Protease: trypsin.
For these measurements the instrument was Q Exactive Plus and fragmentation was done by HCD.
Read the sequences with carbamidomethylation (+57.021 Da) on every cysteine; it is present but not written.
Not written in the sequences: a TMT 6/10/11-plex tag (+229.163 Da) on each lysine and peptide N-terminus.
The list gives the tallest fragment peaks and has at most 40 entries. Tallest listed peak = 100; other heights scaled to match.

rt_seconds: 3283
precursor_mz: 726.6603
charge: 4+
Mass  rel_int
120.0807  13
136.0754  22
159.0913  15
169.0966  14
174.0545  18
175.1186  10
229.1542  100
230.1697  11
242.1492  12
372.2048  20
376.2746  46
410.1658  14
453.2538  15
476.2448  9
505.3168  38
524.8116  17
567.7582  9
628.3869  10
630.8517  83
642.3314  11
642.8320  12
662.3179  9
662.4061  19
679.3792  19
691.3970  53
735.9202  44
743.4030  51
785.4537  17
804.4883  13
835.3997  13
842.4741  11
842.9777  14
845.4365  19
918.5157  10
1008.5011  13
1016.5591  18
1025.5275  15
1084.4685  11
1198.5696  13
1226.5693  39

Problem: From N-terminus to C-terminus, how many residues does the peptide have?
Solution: Number of residues: 20.

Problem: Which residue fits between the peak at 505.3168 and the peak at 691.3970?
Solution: The two peaks differ by 186.0802; this matches tryptophan (W), residue mass 186.0793.

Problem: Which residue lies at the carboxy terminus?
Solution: Lysine (K).

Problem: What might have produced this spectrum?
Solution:
- KEGGAFPDPIVNLDTSLWEK, 99%

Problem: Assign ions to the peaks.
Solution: 120.08 is imm. F, 159.09 is imm. W, 230.17 is cleaved tag, 376.27 is y1, 505.32 is y2, 524.81 is b6++, 630.85 is b8++, 679.38 is b9++, 691.40 is y3, 735.92 is b10++, 785.45 is b11++, 842.47 is b12++, 842.98 is b12++ isotope

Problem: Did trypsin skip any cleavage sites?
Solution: Count: 1. Location: after K1.

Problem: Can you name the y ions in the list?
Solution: y1, y2 and y3.

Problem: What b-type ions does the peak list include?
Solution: b6, b8, b9, b10, b11 and b12.

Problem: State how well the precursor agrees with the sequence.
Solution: The error is +2.5 ppm relative to the theoretical m/z of 726.6585.